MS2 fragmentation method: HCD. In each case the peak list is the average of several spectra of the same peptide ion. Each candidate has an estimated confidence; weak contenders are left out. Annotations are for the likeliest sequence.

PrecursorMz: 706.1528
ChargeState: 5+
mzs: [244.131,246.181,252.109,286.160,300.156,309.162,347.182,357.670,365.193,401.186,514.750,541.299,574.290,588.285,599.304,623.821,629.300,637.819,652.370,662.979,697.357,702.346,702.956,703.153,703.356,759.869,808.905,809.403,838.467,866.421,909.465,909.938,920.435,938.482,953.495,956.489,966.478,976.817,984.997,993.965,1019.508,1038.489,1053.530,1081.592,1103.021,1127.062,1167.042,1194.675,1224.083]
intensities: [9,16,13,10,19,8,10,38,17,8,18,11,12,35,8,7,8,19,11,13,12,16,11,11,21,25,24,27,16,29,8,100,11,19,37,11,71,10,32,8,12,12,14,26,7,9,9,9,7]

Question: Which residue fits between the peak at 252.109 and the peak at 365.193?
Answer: The spacing comes out at 113.084. That corresponds to leucine or isoleucine (L/I), residue mass 113.084.

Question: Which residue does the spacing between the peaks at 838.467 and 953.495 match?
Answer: A gap of 115.028 fits aspartate (D), residue mass 115.027.

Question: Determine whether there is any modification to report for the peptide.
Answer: Yes, modified as follows: deamidation on N6.

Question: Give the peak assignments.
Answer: 244.131 [int. KD], 246.181 [y(2)], 252.109 [b(2)], 300.156 [b(5)²⁺], 347.182 [b(3)-H2O], 357.670 [b(6)²⁺], 365.193 [b(3)], 401.186 [b(7)²⁺], 514.750 [b(9)²⁺], 541.299 [y(10)²⁺], 588.285 [b(10)²⁺], 599.304 [b(5)], 629.300 [b(11)-NH3²⁺], 637.819 [b(11)²⁺], 652.370 [y(6)], 702.346 [b(12)-H2O²⁺], 838.467 [y(8)], 909.465 [y(26)³⁺], 938.482 [y(27)³⁺], 953.495 [y(9)], 956.489 [y(19)²⁺], 976.817 [y(28)³⁺], 984.997 [y(20)²⁺], 993.965 [b(19)-H2O²⁺], 1038.489 [b(20)²⁺], 1053.530 [y(21)²⁺], 1081.592 [y(10)], 1127.062 [y(22)²⁺], 1167.042 [b(22)²⁺], 1194.675 [y(11)]

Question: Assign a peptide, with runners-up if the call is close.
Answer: HNLPHN[+0.9840]SLNFVFHGGSGSTAQEIKDSVSYGVVK
Confidence: 0.90
Also possible: HNLPHNSLN[+0.9840]FVFHGGSGSTAQEIKDSVSYGVVK, probability 0.05
Localization is not certain.